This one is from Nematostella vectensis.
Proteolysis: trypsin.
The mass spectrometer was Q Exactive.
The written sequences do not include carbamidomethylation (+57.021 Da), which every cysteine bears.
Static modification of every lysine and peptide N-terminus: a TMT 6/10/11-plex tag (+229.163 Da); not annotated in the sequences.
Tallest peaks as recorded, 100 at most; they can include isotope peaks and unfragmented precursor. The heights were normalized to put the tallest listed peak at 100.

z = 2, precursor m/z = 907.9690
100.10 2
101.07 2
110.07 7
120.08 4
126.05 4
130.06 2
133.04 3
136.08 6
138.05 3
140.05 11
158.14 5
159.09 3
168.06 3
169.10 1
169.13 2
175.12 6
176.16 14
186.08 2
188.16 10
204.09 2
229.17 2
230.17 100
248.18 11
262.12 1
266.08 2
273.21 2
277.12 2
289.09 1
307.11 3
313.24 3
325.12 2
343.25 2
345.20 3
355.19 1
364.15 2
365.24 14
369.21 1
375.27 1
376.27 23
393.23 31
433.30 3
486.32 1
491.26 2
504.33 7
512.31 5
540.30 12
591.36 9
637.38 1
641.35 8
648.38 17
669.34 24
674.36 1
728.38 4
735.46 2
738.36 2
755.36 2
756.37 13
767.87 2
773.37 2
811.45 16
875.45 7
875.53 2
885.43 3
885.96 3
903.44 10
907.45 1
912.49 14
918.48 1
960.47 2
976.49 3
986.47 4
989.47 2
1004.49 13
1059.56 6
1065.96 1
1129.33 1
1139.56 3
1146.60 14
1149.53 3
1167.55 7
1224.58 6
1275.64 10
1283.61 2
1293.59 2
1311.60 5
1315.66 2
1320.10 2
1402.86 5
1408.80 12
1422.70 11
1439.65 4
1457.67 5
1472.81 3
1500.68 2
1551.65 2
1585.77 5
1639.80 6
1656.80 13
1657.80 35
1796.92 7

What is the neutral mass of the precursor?
1813.923 Da, found by subtracting 1.00728 from the m/z and multiplying the difference by 2.

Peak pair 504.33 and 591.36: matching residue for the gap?
The match is serine (S): gap 87.03, residue mass 87.03.

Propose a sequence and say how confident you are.
YFESFTYGSQK
ID confidence: very high, 99%

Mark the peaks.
{"230.17": "whole tag", "393.23": "b1", "669.34": "b3", "376.27": "y1", "648.38": "y4", "811.45": "y5", "1146.60": "y8", "912.49": "y6", "365.24": "a1", "756.37": "b4", "1004.49": "b6", "540.30": "b2", "1422.70": "y10", "903.44": "b5", "1275.64": "y9", "591.36": "y3", "641.35": "a3", "504.33": "y2", "875.45": "a5", "1167.55": "b7", "136.08": "imm(Y)", "1059.56": "y7", "1224.58": "b8", "512.31": "a2", "1311.60": "b9", "120.08": "imm(F)", "986.47": "b6-18", "728.38": "a4", "1439.65": "b10", "1149.53": "b7-18", "885.43": "b5-18", "976.49": "a6", "1139.56": "a7", "1293.59": "b9-18", "1283.61": "a9", "277.12": "internal FE", "101.07": "imm(Q)", "738.36": "b4-18", "364.15": "internal FES", "486.32": "y2-18"}

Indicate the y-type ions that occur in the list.
y1, y2, y3, y4, y5, y6, y7, y8, y9 and y10.

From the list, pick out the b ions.
b1, b2, b3, b4, b5, b6, b7, b8, b9 and b10.

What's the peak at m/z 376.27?
The peak at m/z 376.27 is y1: the last residue (K), charge 1+.